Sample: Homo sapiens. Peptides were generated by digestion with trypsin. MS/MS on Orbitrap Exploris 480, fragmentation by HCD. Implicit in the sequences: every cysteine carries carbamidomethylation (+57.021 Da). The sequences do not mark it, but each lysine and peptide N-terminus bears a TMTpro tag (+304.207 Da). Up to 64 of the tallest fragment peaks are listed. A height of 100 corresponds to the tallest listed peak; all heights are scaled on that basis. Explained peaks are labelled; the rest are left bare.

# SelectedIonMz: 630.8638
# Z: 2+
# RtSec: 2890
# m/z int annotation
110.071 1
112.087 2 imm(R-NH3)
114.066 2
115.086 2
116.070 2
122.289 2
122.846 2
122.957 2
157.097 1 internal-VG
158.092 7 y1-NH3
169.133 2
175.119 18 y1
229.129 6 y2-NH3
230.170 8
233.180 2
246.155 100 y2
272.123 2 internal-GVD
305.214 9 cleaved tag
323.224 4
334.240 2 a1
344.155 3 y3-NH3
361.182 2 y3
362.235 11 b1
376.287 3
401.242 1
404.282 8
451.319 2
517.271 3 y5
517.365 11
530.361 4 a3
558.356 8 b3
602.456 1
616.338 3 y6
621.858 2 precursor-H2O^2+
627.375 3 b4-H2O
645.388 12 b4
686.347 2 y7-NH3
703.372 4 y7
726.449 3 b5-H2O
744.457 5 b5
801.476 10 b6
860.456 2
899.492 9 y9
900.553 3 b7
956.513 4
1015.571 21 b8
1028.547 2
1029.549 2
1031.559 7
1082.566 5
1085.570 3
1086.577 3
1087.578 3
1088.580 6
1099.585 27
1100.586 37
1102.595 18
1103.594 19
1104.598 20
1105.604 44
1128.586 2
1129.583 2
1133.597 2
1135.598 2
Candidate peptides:
  GPVSVGVDAR 99%
Chemical formula: C48[13C]7H94N14[15N]2O17
Mass error: -2.2 ppm
Explained intensity: 49%
Cleavages seen: 8 of 9
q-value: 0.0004
Organism: Homo sapiens
Observed mass: 1259.713 Da
Order taken from the database: P2-V3